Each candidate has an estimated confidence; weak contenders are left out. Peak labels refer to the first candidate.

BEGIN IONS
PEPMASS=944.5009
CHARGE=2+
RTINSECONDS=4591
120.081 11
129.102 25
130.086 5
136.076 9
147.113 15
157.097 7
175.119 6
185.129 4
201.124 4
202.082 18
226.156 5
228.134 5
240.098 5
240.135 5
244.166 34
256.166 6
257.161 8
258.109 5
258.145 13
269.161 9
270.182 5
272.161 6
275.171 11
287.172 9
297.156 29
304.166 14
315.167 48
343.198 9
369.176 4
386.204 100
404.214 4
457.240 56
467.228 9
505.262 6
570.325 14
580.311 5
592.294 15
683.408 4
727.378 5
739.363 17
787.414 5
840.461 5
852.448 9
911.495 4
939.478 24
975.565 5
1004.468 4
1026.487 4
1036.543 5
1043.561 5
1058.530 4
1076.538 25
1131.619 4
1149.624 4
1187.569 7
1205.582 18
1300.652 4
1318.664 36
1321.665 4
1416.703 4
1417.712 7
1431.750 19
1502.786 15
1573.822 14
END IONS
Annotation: y1 +K at 147.113; y2 +Q at 275.171; y3 +E at 404.214; y4 +T at 505.262; y5 +S at 592.294; y6 +F at 739.363; y7 +L at 852.448; y8 +S at 939.478; y9 +H at 1076.538; y10 +E at 1205.582; y11 +L at 1318.664; y12 +I at 1431.750; y13 +A at 1502.786; y14 +A at 1573.822; y14^2 at 787.414; b2 +(+43.01)-AS at 202.082; b3 +L at 315.167; b4 +A at 386.204; b5 +A at 457.240; b6 +I at 570.325; b7 +L at 683.408; b10 +EHS at 1036.543; b11 +L at 1149.624; y1-18 at 129.102; y1-17 at 130.086; y2-18 at 257.161; y2-17 at 258.145; y9-18 at 1058.530; y10-18 at 1187.569; y11-18 at 1300.652; b3-18 at 297.156; b11-18 at 1131.619; a3 at 287.172; internal LA at 185.129; internal SL at 201.124; internal EQ-18 at 240.098; internal LAA at 256.166; internal EQ at 258.109; internal SLA at 272.161; internal SLAA at 343.198; internal LEHS at 467.228; imm F at 120.081
Suggested sequence: (+43.01)-ASLAAILEHSLFSTEQK
Chance of being right: 90%
Chemical formula: C83H134N22O28
Calculated monoisotopic mass: 1886.9738 Da
Protein match: MORC family CW-type zinc finger protein 3 (MORC3, Q14149)
Position in protein: 164-180
Measured neutral mass: 1886.987 Da
Residues whose order the peaks leave open: A1-S2

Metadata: This one is from Homo sapiens. Sample conditions: clinical group: histologically normal; time: adult; material: natural killer cells; extract: basic reversed-phase peptide fractionation; method: basic reversed-phase fractionation, LTQ Orbitrap Elite; fraction: 09. Proteolysis was carried out with trypsin. Peptides were fragmented with HCD.